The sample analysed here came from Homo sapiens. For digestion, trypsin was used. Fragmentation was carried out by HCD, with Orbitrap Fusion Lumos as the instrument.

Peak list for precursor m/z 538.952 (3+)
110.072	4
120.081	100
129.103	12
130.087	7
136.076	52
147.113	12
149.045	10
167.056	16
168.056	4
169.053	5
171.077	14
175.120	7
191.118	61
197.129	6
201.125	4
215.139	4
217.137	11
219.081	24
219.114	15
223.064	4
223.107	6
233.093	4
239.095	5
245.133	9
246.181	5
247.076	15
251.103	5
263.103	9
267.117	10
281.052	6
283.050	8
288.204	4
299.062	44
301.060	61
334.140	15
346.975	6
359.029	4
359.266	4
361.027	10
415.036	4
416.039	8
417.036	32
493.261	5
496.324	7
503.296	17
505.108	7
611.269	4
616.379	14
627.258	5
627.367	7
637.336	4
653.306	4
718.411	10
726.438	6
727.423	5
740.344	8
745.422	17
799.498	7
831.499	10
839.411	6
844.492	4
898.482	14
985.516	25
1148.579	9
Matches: {"EIEQEAAVELSQLR": 0.90}
Monoisotopic mass: 1613.8261 Da
Cleavages seen: 6 of 13
From protein: Cytochrome b-c1 complex subunit Rieske, mitochondrial (UQCRFS1, P47985)
Residues: 183-196
Organism: Homo sapiens
Precursor neutral mass: 1613.834 Da
Order not shown by the fragments: E1-A7, S11-Q12
Identified fragments: y6 (745.42) | y4 (503.30) | y5 (616.38) | y1 (175.12) | y7 (844.49) | b5-H2O (611.27) | a2 (215.14) | y2 (288.20)
Likely also present: AFDMYSGDVMHLVK (3+, m/z 538.26): y1 (147.11) | b2 (219.11) | y2 (246.18) | b3 (334.14) | y3 (359.27) | y4 (496.32) | y5 (627.37) | y6 (726.44) | y8 (898.48) | y9 (985.52) | y10 (1148.58)